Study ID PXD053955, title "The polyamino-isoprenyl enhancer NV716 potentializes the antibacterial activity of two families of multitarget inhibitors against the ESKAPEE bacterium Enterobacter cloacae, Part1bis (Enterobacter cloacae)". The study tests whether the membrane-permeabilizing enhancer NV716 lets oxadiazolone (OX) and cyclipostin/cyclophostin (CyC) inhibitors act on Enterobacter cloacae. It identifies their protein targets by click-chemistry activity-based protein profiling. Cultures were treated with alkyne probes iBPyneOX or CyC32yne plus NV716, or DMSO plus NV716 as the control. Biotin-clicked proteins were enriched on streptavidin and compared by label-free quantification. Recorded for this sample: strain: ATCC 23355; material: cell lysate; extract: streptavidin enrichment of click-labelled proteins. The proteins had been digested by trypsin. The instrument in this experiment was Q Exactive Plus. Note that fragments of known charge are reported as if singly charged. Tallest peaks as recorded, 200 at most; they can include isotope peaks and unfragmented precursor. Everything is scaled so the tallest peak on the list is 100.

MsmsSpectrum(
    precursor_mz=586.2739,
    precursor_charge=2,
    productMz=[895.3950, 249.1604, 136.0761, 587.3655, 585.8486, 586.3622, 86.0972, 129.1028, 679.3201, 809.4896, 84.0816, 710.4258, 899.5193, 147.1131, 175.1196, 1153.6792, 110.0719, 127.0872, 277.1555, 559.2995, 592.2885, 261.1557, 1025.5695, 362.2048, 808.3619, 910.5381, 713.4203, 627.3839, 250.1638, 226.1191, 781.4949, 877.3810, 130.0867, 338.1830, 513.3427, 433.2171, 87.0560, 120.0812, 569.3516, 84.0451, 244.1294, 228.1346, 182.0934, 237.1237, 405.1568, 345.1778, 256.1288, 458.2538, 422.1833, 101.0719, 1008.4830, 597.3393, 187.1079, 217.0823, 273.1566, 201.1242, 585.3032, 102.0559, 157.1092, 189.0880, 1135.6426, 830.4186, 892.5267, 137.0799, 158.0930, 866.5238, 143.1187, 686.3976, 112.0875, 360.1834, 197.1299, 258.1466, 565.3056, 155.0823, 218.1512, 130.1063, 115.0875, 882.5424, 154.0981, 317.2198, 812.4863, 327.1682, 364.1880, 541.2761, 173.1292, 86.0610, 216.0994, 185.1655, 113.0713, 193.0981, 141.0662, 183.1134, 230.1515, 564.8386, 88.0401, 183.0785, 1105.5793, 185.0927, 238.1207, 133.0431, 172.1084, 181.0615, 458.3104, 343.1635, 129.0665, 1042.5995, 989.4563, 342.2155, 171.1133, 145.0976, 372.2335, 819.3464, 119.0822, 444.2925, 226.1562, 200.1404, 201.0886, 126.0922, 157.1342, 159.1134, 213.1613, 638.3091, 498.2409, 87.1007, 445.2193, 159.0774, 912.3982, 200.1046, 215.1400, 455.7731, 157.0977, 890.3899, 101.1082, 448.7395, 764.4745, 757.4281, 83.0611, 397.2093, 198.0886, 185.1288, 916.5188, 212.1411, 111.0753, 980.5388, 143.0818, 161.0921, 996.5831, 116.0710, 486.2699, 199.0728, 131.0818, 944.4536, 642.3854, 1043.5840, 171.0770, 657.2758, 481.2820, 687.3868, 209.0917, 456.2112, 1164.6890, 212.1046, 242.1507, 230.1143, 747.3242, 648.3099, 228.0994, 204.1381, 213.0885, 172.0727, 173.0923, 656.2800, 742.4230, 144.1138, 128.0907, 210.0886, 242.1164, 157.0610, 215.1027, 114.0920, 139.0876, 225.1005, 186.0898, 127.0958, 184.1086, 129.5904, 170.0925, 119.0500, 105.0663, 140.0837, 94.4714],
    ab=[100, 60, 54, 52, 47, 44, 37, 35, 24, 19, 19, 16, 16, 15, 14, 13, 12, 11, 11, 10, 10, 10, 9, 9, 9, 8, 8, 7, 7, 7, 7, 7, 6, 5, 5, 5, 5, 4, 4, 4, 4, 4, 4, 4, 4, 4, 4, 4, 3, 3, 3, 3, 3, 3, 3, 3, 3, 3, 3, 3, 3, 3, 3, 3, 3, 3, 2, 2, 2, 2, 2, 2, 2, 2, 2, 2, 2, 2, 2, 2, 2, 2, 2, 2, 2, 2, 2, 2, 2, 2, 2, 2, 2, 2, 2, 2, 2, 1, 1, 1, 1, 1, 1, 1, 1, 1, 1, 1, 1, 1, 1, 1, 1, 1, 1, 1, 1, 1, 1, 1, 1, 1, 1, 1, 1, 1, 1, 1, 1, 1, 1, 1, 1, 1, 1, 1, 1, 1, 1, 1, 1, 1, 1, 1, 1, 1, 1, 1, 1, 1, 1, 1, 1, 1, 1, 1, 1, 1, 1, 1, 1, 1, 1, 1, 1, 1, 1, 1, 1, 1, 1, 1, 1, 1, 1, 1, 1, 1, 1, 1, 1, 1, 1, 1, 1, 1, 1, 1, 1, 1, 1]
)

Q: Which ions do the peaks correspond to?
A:
ion	m/z
y8	895.40
a2	249.16
imm(Y)	136.08
imm(L/I)	86.10
y6	679.32
y1	175.12
b2	277.16
y5	592.29
y7	808.36
a2+i	250.16
y8-H2O	877.38
imm(E-H2O)	84.05
y3-NH3	405.16
y3	422.18
y9	1008.48
int(SE)	217.08
int(IS)	201.12
imm(E)	102.06
y1-H2O	157.11
int(SE-CO)	189.09
imm(Y)+i	137.08
y1-NH3	158.09
int(GI-CO)	143.12
imm(R-NH3)	112.09
int(SGI)	258.15
b3	364.19
int(IS-CO)	173.13
int(IS-H2O)	183.11
imm(C(cam))	133.04
int(GI)	171.11
imm(L/I)+i	87.10
int(SE-H2O)	199.07

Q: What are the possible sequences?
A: YISESGIC[Carbamidomethyl]SR (prob. 99%)

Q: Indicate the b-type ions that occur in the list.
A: b2 and b3.

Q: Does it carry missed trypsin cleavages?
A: No, none.

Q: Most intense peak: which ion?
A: The signal at m/z 895.3950 is annotated y8: the last 8 residues (SESGICSR), charge 1+.

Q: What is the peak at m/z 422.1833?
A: m/z 422.1833 is y3: the last 3 residues (CSR), charge 1+.